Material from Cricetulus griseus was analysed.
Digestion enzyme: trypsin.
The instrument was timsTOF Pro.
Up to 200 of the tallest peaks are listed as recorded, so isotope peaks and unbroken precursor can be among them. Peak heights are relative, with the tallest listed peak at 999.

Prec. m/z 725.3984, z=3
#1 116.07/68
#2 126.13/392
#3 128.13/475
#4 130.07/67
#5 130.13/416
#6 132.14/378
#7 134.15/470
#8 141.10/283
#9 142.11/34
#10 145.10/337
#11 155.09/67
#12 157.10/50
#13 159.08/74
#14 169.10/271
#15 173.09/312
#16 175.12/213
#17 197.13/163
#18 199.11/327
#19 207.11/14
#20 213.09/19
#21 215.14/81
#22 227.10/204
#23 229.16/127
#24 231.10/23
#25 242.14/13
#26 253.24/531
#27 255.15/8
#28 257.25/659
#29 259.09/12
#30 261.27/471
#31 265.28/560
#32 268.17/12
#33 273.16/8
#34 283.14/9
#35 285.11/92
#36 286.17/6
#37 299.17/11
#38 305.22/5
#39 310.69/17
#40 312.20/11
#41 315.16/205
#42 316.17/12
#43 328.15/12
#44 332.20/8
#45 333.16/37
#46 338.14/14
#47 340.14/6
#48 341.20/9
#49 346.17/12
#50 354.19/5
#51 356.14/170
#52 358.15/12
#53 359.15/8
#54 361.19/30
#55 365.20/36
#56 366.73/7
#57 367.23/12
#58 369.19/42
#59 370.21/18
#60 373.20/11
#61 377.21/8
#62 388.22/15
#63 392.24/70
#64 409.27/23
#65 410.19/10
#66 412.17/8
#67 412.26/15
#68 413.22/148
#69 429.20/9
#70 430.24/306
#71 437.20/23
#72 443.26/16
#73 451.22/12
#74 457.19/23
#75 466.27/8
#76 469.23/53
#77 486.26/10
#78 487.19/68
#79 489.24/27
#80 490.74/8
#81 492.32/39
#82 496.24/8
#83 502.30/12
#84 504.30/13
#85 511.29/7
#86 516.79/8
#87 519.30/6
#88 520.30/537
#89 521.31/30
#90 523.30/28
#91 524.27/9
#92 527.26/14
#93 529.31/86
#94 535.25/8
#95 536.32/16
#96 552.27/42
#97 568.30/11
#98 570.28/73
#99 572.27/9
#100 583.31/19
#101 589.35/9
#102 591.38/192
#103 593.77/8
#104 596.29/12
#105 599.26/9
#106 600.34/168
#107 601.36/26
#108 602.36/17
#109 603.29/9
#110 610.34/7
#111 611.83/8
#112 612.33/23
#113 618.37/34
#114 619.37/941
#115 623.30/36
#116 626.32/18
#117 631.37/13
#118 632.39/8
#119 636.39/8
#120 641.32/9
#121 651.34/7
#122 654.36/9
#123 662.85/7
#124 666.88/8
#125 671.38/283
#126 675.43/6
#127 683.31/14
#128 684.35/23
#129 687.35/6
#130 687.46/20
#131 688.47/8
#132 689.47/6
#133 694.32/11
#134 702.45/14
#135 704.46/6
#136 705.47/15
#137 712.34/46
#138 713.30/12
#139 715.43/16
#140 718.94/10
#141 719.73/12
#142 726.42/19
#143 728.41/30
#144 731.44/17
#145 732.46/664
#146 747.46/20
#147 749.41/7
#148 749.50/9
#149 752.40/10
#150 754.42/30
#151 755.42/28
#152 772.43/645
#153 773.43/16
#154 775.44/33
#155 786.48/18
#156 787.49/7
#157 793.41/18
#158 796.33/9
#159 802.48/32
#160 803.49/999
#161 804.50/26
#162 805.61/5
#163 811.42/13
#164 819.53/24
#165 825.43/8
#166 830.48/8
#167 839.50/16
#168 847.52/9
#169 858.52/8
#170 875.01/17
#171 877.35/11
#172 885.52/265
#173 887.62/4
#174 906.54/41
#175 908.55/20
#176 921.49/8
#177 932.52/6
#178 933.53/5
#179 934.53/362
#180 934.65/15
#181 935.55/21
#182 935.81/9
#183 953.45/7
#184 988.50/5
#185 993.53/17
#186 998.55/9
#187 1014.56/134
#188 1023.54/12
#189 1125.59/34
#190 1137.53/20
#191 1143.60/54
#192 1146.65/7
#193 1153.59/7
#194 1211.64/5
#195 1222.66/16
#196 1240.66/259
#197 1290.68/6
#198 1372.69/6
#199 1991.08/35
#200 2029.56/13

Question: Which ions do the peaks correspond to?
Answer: 126.13 [tag reporter]; 128.13 [tag reporter]; 130.13 [tag reporter]; 132.14 [tag reporter]; 134.15 [tag reporter]; 145.10 [internal-TA-CO]; 173.09 [internal-TA]; 175.12 [y1]; 197.13 [internal-VP]; 199.11 [internal-PE-CO]; 207.11 [y4-NH3^2]; 215.14 [internal-IT]; 227.10 [internal-PE]; 259.09 [internal-EE]; 268.17 [internal-AVP]; 286.17 [internal-ITA]; 316.17 [internal-LAM]; 356.14 [internal-PEE]; 392.24 [b1]; 412.26 [internal-QVLA]; 413.22 [y4-NH3]; 430.24 [y4]; 443.26 [y9^2]; 469.23 [internal-PEEI]; 487.19 [internal-MPEE]; 502.30 [b2-H2O]; 511.29 [y5-H2O]; 520.30 [b2]; 521.31 [b2 isotope]; 529.31 [y5]; 591.38 [a3]; 600.34 [y6]; 601.36 [b3-H2O]; 602.36 [b3-H2O isotope]; 611.83 [y12-H2O^2]; 619.37 [b3]; 641.32 [internal-PEEITA]; 654.36 [y7-NH3]; 671.38 [y7]; 704.46 [a4]; 715.43 [b4-NH3]; 732.46 [b4]; 754.42 [y8-H2O]; 755.42 [y8-H2O isotope]; 772.43 [y8]; 773.43 [y8 isotope]; 803.49 [b5]; 804.50 [b5 isotope]; 885.52 [y9]; 906.54 [a6]; 934.53 [b6]; 1014.56 [y10]; 1125.59 [y11-H2O]; 1143.60 [y11]; 1240.66 [y12]

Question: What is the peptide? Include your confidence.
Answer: [+304.2071]-SQVLAMPEEITAAVPASR - 0.99

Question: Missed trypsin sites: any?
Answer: There are none.